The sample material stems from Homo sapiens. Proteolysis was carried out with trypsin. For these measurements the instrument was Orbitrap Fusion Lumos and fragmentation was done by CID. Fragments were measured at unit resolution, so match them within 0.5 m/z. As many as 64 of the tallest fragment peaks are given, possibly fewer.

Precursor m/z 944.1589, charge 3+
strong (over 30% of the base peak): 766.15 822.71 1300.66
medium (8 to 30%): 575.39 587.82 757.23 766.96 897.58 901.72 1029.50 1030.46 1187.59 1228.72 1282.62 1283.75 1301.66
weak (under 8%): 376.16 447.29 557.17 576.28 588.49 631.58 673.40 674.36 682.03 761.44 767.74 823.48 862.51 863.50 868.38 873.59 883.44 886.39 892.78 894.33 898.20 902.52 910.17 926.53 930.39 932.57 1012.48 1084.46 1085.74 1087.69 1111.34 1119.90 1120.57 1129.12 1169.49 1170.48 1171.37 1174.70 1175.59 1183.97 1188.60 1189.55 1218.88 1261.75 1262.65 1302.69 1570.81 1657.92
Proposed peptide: TQPSSGVDSAVGTLPATSPQSTSVQAK(tmt)
ID confidence: 0.99
Mods: a TMT 6/10/11-plex tag on K27 | Elemental formula: C116[13C]4H201N32[15N]O45 | Precursor mass error: -0.4 ppm | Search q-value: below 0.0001 | Species: Homo sapiens | Observed mass: 2829.455 Da | Stretches of unproven order: T1-V7, D8-A10, G12-T13, P15-A16, P19-S21
Interpreted peaks:
376.16,y1
447.29,y2
575.39,y3
587.82,y9++
674.36,y4
682.03,y11++
761.44,y5
766.15,y13++
822.71,y14++
862.51,y6
863.50,y6 iso1
901.72,y16++
930.39,b10
1012.48,b11-NH3
1029.50,b11
1087.69,y20++
1174.70,y9
1187.59,b13
1188.60,b13 iso1
1261.75,y10
1262.65,y10 iso1
1282.62,b14-H2O
1283.75,b14-H2O iso1
1300.66,b14
1301.66,b14 iso1